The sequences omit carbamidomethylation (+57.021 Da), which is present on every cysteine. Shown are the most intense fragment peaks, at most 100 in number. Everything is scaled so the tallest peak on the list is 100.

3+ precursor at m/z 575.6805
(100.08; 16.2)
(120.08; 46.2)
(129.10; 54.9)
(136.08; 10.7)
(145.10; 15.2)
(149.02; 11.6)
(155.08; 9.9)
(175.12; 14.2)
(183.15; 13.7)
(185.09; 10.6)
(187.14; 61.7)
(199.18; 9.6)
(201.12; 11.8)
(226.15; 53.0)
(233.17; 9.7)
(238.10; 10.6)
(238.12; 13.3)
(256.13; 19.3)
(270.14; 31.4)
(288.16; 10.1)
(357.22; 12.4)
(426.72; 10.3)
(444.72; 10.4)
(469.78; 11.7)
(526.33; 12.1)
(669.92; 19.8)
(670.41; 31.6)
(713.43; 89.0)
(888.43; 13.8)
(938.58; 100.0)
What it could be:
1. ATTITSVLPKPALVASR	0.90
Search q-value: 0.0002
Protein match: Carbamoyl-phosphate synthase [ammonia], mitochondrial (CPS1, P31327)
Protein's organism: Homo sapiens
Observed mass: 1724.020 Da
Ions assigned: 175.12: y1, 713.43: y7, 357.22: y7++, 938.58: y9, 526.33: y10++, 155.08: b2-H2O, 256.13: b3-H2O, 145.10: a2, 226.15: internal PK, 270.14: internal TSV-H2O, 288.16: internal TSV

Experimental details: Sample source (organism): Homo sapiens. Sample details: strain: HepG2; material: cells; genotype: FLAG-tagged Fam20C overexpression; extract: anti-FLAG immunoprecipitation, in-gel digest. The digestion used trypsin. The fragmentation method was HCD, and the measurements were made on Q Exactive.